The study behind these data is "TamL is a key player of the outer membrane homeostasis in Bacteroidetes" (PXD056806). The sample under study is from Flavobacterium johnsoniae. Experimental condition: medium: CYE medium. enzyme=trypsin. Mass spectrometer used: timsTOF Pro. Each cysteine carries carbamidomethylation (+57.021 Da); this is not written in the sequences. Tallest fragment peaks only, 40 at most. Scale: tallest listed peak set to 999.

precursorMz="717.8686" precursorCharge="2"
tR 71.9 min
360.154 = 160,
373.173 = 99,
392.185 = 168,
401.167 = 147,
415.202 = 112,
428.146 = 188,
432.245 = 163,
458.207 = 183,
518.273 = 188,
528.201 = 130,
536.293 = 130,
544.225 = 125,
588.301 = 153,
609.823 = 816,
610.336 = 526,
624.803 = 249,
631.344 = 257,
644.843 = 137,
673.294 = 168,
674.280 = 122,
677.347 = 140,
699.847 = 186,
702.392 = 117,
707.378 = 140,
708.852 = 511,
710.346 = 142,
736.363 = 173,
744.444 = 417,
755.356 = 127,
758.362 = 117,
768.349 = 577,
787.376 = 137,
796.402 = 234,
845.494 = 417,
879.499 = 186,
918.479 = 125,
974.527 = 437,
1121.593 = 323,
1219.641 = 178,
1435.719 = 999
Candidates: {"ESPFETIISFHK": 0.99}
Formula: C67H99N15O20 | Calculated monoisotopic mass: 1433.7191 Da | Matched intensity: 39% | Residues whose order the peaks leave open: E1-S2, S9-K12
Assigned peaks: y(4) 518.273; y(5) +I 631.344; y(6) +I 744.444; y(7) +T 845.494; y(8) +E 974.527; y(9) +F 1121.593; y(10)^2+ +P 609.823; y(11)-17^2+ 644.843; b(6)-18 673.294; precursor-18^2+ 708.852; int PFETI 588.301